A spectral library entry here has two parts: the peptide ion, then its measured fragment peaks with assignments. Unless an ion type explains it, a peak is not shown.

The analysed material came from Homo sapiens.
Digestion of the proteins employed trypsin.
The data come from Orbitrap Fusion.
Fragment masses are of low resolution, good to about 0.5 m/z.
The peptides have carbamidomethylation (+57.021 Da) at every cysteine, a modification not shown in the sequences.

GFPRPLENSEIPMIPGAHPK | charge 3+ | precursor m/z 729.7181
BEGIN PEAKS
MZ = 129.15 height = 0.43 label = y1-H2O;
MZ = 147.10 height = 0.40 label = y1;
MZ = 244.23 height = 0.53 label = y2;
MZ = 363.22 height = 0.35 label = y3-H2O;
MZ = 381.34 height = 0.21 label = y3;
MZ = 474.30 height = 0.49 label = y9++;
MZ = 499.85 height = 0.21 label = b9++;
MZ = 555.51 height = 0.30 label = b10-H2O++ or b5;
MZ = 588.26 height = 0.24 label = y6-H2O;
MZ = 606.34 height = 1.00 label = y6;
MZ = 607.14 height = 0.37 label = y6 M+1;
MZ = 719.58 height = 0.26 label = y7;
MZ = 797.35 height = 0.25 label = b7;
MZ = 904.05 height = 0.23 label = b17++;
MZ = 947.66 height = 0.82 label = y9;
MZ = 948.55 height = 0.60 label = y9 M+1;
MZ = 1127.44 height = 0.33 label = b10;
MZ = 1240.63 height = 0.23 label = b11
END PEAKS
Certainty: 99%

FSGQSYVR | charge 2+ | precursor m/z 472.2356
BEGIN PEAKS
MZ = 136.13 height = 0.11 label = Y immonium;
MZ = 157.11 height = 0.07 label = y1-H2O;
MZ = 175.13 height = 0.29 label = y1;
MZ = 207.13 height = 0.81 label = a2;
MZ = 217.13 height = 0.05 label = b2-H2O;
MZ = 235.10 height = 0.31 label = b2;
MZ = 257.12 height = 0.10 label = y2-NH3;
MZ = 274.08 height = 0.22 label = b3-H2O or y2;
MZ = 402.24 height = 0.04 label = b4-H2O;
MZ = 419.21 height = 0.07 label = y3-H2O;
MZ = 437.19 height = 0.17 label = y3;
MZ = 524.27 height = 0.47 label = y4;
MZ = 525.32 height = 0.15 label = y4 M+1;
MZ = 635.23 height = 0.09 label = y5-NH3;
MZ = 652.42 height = 0.09 label = y5;
MZ = 692.37 height = 0.11 label = y6-NH3;
MZ = 709.35 height = 1.00 label = y6;
MZ = 710.34 height = 0.29 label = y6 M+1;
MZ = 778.38 height = 0.07 label = y7-H2O;
MZ = 779.40 height = 0.10 label = y7-NH3;
MZ = 796.40 height = 0.73 label = y7;
MZ = 797.41 height = 0.32 label = y7 M+1
END PEAKS
Certainty: 99%